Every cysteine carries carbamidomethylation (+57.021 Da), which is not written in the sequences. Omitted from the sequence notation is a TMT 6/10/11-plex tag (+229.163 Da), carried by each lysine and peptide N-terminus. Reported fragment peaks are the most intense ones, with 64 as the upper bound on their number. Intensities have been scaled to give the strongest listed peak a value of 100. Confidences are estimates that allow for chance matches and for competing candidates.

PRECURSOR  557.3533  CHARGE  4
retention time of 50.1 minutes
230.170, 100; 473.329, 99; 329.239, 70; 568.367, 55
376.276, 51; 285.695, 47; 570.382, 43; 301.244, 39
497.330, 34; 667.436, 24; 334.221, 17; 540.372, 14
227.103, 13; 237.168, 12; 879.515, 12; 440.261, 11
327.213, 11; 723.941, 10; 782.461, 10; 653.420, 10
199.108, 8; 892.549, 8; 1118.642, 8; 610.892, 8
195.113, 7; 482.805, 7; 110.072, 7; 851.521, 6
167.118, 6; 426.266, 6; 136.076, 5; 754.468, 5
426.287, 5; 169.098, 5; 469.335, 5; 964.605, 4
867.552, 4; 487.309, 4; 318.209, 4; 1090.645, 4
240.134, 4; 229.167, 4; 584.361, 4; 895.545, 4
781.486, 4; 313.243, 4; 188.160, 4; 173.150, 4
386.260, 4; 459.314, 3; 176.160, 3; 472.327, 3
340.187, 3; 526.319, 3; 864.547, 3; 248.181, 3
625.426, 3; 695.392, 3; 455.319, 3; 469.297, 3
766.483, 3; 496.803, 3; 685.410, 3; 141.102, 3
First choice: VPAAPPTKPEIPPPK (99%)
Mods: only the fixed ones
Calculated monoisotopic mass: 2225.3756 Da
Matched intensity: 84%
Backbone bonds with an ion: 11 of 14
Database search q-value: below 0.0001
Source protein: Titin (Ttn, A2ASS6)
Neutral mass: 2225.384 Da
Order not fixed by the main ion series: P6-K8, P9-E10
Peak identities: internal-PA-CO 141.102; internal-PP-CO 167.118; internal-PA 169.098; internal-PP 195.113; internal-PT 199.108; internal-PE 227.103; whole tag 230.170; y2(2+) 237.168; internal-PAA 240.134; y3(2+) 285.695; a1 301.244; b1 329.239; y4(2+) 334.221; internal-PEI 340.187; y1 376.276; b2 426.287; y2-H2O 455.319; internal-TK 459.314; a3 469.335; y2 473.329; b3 497.330; a4 540.372; b4 568.367; y3 570.382; internal-KPE 584.361; b8(2+) 610.892; internal-PPTK 653.420; y4 667.436; internal-TKPE 685.410; b10(2+) 723.941; y10(2+) 781.486; internal-PTKPE 782.461; internal-PPTKPE 879.515; internal-PTKPEI 895.545

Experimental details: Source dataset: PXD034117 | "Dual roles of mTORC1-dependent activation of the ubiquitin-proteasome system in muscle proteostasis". organism=Mus musculus. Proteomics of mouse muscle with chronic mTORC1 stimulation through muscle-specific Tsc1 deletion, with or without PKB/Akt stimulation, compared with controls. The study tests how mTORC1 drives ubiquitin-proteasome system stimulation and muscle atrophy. Sample conditions: material: skeletal muscle. Proteolysis was carried out with trypsin. Spectra from Q Exactive HF.